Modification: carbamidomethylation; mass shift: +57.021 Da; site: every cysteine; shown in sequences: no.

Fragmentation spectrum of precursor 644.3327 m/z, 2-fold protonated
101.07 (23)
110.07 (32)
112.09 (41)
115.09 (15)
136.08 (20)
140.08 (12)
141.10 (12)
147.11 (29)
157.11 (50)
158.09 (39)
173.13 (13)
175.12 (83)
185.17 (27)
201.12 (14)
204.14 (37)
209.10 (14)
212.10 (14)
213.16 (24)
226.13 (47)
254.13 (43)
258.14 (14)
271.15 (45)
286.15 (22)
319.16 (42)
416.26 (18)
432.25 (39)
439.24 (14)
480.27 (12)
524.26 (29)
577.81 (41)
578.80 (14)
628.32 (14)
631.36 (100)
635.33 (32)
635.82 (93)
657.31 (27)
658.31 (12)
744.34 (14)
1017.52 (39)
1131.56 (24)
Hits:
  RNPAW[+31.9898]SLQAGR (good)
Modified residues: dioxidation on W5
Molecular formula: C54H86N20O17
Share of listed intensity explained: 58%
Cleavages seen: 5 of 10
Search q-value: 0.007
Protein: Heat shock protein 75 kDa, mitochondrial (TRAP1, Q12931)
Species: Homo sapiens
Order taken from the database: P3-A4, S6-G10
Peaks accounted for:
631.36 → y6
635.82 → precursor-17^2
175.12 → y1
157.11 → y1-18
271.15 → b2
254.13 → b2-17
112.09 → imm. R-17
158.09 → y1-17
1017.52 → y9
635.33 → precursor-18^2
657.31 → b5
1131.56 → y10
101.07 → imm. Q
286.15 → y3-17
439.24 → b4
212.10 → internal NP
201.12 → internal SL
173.13 → internal SL-28

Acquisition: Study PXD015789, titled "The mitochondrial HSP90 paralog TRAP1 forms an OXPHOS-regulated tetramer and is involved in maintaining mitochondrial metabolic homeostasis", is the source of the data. The sample was sourced from Homo sapiens. Digestion was done with trypsin. Fragment spectra were generated by HCD and measured on Q Exactive.